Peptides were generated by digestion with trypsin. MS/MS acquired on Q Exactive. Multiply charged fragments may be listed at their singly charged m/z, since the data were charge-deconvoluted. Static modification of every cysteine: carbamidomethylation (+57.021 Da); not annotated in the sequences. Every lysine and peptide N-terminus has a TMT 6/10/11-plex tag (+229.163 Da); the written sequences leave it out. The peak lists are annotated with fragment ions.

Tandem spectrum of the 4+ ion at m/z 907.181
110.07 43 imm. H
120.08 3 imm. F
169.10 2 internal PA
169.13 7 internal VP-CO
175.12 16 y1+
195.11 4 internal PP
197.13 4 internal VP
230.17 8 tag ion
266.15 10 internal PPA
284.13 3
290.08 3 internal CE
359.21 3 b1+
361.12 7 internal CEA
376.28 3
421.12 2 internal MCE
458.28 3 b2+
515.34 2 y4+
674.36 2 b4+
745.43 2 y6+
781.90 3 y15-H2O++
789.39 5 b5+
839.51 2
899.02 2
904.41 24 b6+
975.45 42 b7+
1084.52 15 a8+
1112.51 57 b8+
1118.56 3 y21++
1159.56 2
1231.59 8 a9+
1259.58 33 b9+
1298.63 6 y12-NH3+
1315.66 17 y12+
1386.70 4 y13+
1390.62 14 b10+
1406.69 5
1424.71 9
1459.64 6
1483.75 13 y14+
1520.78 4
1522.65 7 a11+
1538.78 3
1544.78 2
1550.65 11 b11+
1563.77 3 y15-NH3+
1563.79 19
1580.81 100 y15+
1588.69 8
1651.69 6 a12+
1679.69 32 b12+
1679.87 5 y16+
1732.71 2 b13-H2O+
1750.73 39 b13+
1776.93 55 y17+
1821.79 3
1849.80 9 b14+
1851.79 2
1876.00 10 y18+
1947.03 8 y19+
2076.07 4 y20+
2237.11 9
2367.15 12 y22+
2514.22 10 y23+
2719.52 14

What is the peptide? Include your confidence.
- EVSEDDAHFMCEAVPVPPAPGESAETEALRR [almost certain]

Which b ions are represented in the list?
b1, b2, b4, b5, b6, b7, b8, b9, b10, b11, b12, b13 and b14.

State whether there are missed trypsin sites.
1 missed: after R30.

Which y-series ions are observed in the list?
y1, y4, y6, y12, y13, y14, y15, y16, y17, y18, y19, y20, y21, y22 and y23.

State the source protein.
Lon protease (lon, Q0KBK2), residues 106 to 136.